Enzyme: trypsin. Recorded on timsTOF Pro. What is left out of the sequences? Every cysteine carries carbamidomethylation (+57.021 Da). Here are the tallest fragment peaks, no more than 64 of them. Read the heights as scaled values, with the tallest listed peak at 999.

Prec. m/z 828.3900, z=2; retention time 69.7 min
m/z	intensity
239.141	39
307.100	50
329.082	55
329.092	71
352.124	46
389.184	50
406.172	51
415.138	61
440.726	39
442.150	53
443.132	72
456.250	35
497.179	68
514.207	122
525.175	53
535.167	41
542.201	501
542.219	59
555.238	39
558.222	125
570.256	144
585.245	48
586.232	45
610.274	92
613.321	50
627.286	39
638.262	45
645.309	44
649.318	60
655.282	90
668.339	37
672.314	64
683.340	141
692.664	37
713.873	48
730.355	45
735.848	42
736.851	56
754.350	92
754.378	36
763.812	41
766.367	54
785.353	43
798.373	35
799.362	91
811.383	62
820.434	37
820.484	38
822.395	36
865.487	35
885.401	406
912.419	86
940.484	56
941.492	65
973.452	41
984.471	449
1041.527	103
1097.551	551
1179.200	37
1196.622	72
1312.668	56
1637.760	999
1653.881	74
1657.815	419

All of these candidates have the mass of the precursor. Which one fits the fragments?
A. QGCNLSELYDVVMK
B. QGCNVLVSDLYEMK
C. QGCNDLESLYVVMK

Answer: B
b and y ions matched to peaks: 3 for A, 10 for B and 2 for C.

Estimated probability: 0.99
Interpreted peaks: b3-NH3+ 329.092, y3-H2O+ 389.184, b4-H2O+ 442.150, b4-NH3+ 443.132, b5-NH3+ 542.201, y4+ 570.256, b6-NH3+ 655.282, b6+ 672.314, y5+ 683.340, y12++ 735.848, b7-NH3+ 754.350, y6+ 798.373, y7+ 885.401, b9+ 973.452, y8+ 984.471, y9+ 1097.551, y10+ 1196.622